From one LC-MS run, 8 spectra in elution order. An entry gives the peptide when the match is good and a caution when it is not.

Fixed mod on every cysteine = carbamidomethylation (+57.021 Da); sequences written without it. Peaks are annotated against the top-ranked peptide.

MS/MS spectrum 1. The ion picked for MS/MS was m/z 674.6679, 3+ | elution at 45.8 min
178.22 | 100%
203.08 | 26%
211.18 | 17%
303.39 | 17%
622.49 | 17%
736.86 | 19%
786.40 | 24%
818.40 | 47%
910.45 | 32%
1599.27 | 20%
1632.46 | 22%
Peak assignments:
b2	203.08
y11++	736.86
y12-CH4SO++	786.40
y12++	818.40
y14++	910.45
Best candidate: AMAIYK(gg)QSQHM(ox)TEVVR
Posterior probability: 0.60

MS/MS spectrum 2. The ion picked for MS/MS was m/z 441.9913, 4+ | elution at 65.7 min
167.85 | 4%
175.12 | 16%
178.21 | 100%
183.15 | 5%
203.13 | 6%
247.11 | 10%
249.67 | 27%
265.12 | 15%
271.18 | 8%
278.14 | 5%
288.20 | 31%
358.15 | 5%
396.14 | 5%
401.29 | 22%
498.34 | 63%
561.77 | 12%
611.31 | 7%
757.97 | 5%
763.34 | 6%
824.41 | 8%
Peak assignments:
y1	175.12
y4++	249.67
a2	265.12
y2-NH3	271.18
y2	288.20
int. GHY	358.15
y3	401.29
y4	498.34
b6-H2O	824.41
Best candidate: EYLK(gg)GHYYVPLLR
Posterior probability: 0.90

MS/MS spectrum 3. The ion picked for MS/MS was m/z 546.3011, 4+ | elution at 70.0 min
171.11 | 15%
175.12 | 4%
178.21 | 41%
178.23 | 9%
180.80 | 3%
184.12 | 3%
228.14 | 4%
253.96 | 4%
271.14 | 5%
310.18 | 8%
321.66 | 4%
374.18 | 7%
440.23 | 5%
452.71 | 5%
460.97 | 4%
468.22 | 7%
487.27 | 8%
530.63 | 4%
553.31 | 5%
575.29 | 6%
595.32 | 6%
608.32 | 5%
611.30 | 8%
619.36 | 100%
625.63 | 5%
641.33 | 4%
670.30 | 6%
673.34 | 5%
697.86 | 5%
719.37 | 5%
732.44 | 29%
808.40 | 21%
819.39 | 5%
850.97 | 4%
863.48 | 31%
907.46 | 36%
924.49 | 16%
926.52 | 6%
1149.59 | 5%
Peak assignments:
b2	171.11
y1	175.12
b3	228.14
y5++	310.18
int. K(gg)M	374.18
int. K(gg)ML	487.27
y8++	553.31
y5	619.36
y6	732.44
y7	863.48
b10	907.46
Best candidate: GLGATTHPTAAVK(gg)MLPTFVR
Posterior probability: 0.90

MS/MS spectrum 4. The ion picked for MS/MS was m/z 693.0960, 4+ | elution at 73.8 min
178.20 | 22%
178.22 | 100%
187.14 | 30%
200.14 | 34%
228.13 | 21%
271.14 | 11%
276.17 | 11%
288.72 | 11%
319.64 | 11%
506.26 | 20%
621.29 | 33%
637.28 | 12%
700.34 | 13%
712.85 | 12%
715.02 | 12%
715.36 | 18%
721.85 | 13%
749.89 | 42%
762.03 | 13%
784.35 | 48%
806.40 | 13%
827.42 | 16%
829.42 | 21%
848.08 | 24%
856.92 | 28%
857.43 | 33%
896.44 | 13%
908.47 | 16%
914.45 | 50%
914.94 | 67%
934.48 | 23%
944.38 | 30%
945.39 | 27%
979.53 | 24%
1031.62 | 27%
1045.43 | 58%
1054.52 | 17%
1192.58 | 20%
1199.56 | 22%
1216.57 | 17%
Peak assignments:
a2	200.14
b2	228.13
b13-NH3++	712.85
b6	715.36
y13++	749.89
b7	829.42
y22+++	848.08
y15++	856.92
y15++ iso1	857.43
y7	896.44
y16++	914.45
y9	1054.52
Best candidate: NLK(gg)SASNIDDVLGHHTGFLDTCLK
Posterior probability: 0.90

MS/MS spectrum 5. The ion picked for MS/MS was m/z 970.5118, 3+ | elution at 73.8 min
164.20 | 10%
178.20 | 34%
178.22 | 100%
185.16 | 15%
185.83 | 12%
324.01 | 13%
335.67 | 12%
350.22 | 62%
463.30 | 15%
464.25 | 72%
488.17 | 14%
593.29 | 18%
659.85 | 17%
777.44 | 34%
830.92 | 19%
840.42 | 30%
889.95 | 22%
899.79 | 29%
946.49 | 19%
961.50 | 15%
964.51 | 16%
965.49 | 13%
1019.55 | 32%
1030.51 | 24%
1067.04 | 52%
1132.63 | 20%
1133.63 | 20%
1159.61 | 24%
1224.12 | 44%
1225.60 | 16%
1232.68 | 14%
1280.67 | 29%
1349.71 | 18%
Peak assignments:
a2	185.16
b3	350.22
b4	463.30
y4	464.25
y5	593.29
b12++	659.85
b16-H2O++	830.92
y24+++	899.79
p-H2O+++	964.51
y8	1019.55
b19++	1067.04
y9	1132.63
y9 iso1	1133.63
y22++	1224.12
y23++	1280.67
Best candidate: VIHLSNLPHSGYSDSAVLK(gg)LAEPYGK
Posterior probability: 0.90

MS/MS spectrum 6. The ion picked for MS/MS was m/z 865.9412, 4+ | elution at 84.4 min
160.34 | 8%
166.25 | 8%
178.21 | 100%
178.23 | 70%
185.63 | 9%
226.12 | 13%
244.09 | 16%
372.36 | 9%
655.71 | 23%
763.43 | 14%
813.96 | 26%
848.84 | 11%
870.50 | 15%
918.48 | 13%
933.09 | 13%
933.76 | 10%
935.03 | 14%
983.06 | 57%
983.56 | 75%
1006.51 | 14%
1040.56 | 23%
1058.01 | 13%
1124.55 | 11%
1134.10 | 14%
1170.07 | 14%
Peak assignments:
b2	244.09
y16+++	655.71
y12++	763.43
y13++	813.96
y14++	870.50
y16++	983.06
y16++ iso1	983.56
y17++	1040.56
b19-H2O++	1170.07
Best candidate: DQLYQQQYQWDPQLTPARPQGLFEK(gg)LR
Posterior probability: 0.60

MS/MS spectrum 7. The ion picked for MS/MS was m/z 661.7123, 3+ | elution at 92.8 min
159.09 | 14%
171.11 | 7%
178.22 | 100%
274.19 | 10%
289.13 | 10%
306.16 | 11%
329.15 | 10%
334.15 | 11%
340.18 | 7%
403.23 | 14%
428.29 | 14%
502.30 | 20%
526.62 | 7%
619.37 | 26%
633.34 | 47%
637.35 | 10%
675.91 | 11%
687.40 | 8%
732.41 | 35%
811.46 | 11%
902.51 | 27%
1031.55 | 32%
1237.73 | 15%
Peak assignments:
immonium W	159.09
a2	306.16
b2	334.15
y4	428.29
y11++	619.37
y12++	675.91
y11	1237.73
Best candidate: WFWLLPVK(gg)QSGVPLAK
Posterior probability: 0.85

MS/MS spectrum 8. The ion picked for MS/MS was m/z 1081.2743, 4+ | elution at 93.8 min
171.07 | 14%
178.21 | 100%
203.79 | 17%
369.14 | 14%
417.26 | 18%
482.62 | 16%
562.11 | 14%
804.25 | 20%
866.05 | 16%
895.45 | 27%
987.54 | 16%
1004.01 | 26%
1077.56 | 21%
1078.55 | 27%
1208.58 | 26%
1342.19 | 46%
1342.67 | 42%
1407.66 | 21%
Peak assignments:
y2	417.26
y17++	1004.01
y18++	1077.56
y20++	1208.58
y23++	1342.19
Best candidate: LQSGQFGDVGFNPYEPAVDFFSGDVMIHPVTNRPADK(gg)R
Posterior probability: 0.60

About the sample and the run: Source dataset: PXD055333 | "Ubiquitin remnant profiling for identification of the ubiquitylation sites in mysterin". Sample: Homo sapiens. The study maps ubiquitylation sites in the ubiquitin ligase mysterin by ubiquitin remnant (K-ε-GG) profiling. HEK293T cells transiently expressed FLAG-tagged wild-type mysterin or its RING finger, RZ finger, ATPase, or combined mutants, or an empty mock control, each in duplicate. The sample: strain: HEK293T; material: cells; genotype: mysterin wild type overexpression; extract: K-ε-GG ubiquitin remnant peptide enrichment. The protease here was trypsin. Spectra were acquired by HCD fragmentation; the instrument was Orbitrap Fusion Lumos.